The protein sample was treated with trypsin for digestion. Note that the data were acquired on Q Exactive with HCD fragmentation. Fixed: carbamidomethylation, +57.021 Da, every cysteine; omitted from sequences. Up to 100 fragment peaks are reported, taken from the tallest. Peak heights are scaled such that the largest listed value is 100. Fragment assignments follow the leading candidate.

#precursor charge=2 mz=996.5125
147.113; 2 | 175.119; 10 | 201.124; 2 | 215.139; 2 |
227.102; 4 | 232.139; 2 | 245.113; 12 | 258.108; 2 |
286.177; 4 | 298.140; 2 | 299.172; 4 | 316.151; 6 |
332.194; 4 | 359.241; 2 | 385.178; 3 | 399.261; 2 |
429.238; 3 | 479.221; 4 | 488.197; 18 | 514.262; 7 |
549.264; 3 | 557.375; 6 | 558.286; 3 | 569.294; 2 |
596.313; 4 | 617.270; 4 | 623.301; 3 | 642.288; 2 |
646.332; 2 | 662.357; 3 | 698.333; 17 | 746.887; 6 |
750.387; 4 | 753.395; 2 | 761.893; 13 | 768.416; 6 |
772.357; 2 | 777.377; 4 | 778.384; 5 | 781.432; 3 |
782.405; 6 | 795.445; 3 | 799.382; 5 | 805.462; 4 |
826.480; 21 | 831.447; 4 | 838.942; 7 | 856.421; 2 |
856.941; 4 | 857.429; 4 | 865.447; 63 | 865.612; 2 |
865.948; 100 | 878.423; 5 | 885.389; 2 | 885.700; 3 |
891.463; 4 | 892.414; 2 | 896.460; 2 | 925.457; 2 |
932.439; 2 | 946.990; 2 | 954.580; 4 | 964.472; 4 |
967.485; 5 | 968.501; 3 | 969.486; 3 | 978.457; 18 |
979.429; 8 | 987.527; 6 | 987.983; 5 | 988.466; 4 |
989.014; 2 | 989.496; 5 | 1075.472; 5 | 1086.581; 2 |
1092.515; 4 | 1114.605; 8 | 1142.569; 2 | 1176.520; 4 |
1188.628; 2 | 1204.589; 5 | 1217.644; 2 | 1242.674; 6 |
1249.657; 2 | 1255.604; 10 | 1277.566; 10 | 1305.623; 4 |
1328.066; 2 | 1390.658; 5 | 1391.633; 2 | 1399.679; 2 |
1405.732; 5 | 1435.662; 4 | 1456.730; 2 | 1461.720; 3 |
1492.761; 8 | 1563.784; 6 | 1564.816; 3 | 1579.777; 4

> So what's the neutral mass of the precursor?
It is 1991.010 Da, since (m/z − 1.00728) × 2 gives that value.

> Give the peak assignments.
175.12 y_1+; 359.24 y_3+; 557.38 y_5+; 826.48 y_8+; 954.58 y_9+; 1114.61 y_10+; 1242.67 y_11+; 1405.73 y_12+; 1492.76 y_13+; 746.89 y_13++; 1563.78 y_14+; 782.41 y_14++; 838.94 y_15++; 896.46 y_16++; 946.99 y_17++; 201.12 b_2+; 316.15 b_3+; 429.24 b_4+; 878.42 b_8+; 1435.66 b_13+; 298.14 b_3-H2O+; 569.29 b_6-H2O+; 623.30 b_11-H2O++; 987.53 p-H2O++

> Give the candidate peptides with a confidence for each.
{"VTDIASYQCKPGDVVAIR": "confident"}

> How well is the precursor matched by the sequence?
m/z calculated: 996.5146. Resulting error: -2.1 ppm.

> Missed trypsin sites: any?
No missed sites.